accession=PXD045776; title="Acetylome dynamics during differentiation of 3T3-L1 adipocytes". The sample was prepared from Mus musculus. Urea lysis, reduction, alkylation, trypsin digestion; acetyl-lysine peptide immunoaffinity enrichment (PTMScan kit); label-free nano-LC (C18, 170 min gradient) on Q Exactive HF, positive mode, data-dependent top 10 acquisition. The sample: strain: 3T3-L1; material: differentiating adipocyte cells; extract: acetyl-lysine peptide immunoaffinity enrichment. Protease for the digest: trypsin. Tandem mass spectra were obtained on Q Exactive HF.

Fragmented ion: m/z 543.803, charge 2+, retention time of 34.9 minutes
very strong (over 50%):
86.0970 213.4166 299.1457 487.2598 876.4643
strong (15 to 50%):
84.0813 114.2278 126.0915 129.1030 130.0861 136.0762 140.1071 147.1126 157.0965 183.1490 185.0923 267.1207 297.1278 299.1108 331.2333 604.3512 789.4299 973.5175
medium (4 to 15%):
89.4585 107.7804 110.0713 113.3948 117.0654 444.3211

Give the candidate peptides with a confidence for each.
LPSGQC(cam)LK(prop)K
Estimated probability: 90%

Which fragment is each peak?
  147.1126 y1
  331.2333 y2
  444.3211 y3
  604.3512 y4
  789.4299 y6
  876.4643 y7
  973.5175 y8
  487.2598 y8^2
  129.1030 y1-H2O
  130.0861 y1-NH3
  183.1490 a2
  157.0965 int PS-CO
  185.0923 int PS
  84.0813 immonium K-NH3
  86.0970 immonium L/I